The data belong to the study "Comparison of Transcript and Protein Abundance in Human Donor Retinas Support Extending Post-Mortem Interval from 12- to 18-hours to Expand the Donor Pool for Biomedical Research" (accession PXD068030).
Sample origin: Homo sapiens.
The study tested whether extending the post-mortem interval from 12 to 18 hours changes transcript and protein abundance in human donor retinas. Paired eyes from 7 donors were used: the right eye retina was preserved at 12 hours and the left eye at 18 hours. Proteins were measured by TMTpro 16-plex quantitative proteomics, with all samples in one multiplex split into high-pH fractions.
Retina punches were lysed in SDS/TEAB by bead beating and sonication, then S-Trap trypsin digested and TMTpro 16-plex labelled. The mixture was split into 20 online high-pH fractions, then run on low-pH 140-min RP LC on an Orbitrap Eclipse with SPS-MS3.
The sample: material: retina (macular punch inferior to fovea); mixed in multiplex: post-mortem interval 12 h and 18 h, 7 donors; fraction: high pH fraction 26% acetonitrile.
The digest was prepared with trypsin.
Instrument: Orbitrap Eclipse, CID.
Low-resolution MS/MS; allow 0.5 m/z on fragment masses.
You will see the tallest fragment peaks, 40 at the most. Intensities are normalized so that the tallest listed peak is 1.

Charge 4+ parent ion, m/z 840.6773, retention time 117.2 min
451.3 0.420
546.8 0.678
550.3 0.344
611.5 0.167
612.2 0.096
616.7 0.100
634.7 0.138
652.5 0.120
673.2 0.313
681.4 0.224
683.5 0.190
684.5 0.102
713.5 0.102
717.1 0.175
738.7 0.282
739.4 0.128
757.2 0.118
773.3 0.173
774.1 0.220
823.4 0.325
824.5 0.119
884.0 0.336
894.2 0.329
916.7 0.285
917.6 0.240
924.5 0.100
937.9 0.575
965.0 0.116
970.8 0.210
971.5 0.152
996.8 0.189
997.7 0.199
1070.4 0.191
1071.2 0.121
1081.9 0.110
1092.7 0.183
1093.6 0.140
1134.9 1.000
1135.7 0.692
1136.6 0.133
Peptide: (+304.21)-AYHEQLSVAEITNAC(+57.02)FEPAN(+0.98)QMVK(+304.21) [0.70]; else (+304.21)-AYHEQLSVAEITNAC(+57.02)FEPANQ(+0.98)MVK(+304.21) [0.25]
The fragments leave the site open.
Explained peaks (first sequence): 1134.9 (b17^2); 546.8 (y7^2); 451.3 (y1); 550.3 (y2); 916.7 (b14^2); 681.4 (y3); 1070.4 (b16^2); 996.8 (b15^2); 1092.7 (y7); 717.1 (b10^2); 773.3 (b11^2); 611.5 (y8^2); 1093.6 (y7 13C); 652.5 (b9^2); 924.5 (y5)